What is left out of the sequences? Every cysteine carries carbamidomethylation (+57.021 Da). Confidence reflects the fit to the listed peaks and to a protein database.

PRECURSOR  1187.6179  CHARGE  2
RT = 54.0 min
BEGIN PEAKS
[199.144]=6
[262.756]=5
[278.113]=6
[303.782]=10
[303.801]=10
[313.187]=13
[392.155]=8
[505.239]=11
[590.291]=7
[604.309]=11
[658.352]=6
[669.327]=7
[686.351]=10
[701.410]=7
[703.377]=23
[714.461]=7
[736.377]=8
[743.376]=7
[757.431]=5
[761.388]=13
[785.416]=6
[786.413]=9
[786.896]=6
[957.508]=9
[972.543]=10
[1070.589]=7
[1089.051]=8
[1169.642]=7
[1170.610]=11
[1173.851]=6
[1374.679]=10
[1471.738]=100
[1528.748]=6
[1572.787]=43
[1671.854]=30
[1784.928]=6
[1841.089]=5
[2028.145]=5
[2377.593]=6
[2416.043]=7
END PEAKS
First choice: VVNYNLVTPGETDEEKLLNAR
Certainty: 0.90
Elemental formula: C103H168N28O36; Precursor mass error: +1.5 ppm; Share of listed intensity explained: 67%; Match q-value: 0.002; Protein match: Fimbrin (LOC116306387, A0A6P8J2J9); Position in protein: 601-621; Measured neutral mass: 2373.221 Da
What each peak is:
b2 199.144
int. NY 278.113
b3 313.187
int. NYN 392.155
int. NYNL 505.239
b5 590.291
b6-NH3 686.351
b6 703.377
y6 714.461
y13(2+) 736.377
b7-NH3 785.416
y14(2+) 786.896
y8 972.543
y10-H2O 1170.610
y12 1374.679
y13 1471.738
y14 1572.787
y15 1671.854
y16 1784.928

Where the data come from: Species sampled: Actinia fragacea. Digestion: trypsin. The peptide ions were fragmented by HCD; the mass spectrometer was Q Exactive HF.